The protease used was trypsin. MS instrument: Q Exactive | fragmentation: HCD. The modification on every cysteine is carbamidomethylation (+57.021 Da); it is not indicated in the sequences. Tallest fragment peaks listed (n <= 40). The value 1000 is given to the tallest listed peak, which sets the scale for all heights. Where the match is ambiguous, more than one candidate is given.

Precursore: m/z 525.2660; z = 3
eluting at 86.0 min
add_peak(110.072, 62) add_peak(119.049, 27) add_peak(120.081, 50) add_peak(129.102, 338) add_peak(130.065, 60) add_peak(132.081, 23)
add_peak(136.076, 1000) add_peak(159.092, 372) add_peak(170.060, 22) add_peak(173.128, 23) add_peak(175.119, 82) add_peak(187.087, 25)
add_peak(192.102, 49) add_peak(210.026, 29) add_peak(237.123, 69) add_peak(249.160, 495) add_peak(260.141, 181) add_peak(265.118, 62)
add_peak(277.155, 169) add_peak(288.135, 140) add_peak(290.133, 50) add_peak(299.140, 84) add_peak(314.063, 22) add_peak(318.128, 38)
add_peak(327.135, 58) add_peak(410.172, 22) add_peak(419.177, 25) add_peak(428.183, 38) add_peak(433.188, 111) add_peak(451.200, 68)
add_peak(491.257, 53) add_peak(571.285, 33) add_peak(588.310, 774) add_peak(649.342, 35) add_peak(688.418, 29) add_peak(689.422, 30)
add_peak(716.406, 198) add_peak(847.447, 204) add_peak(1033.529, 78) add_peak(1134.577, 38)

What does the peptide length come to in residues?
13 residues long.

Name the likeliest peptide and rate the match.
IYYTWMKPGSATR
Assignment confidence: 99%

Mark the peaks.
- 136.076: Imm-Y
- 159.092: Imm-W
- 175.119: y1
- 237.123: internal-YT-CO
- 249.160: a2
- 260.141: internal-MK
- 265.118: internal-YT
- 277.155: b2
- 288.135: internal-TW
- 290.133: internal-WM-CO
- 299.140: internal-YY-CO
- 318.128: internal-WM
- 327.135: internal-YY
- 410.172: internal-YYT-H2O
- 419.177: internal-TWM
- 428.183: internal-YYT
- 433.188: internal-YTW-H2O
- 451.200: internal-YTW
- 491.257: y5
- 571.285: y6-NH3
- 588.310: y6
- 716.406: y7
- 847.447: y8
- 1033.529: y9
- 1134.577: y10

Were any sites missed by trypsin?
Zero.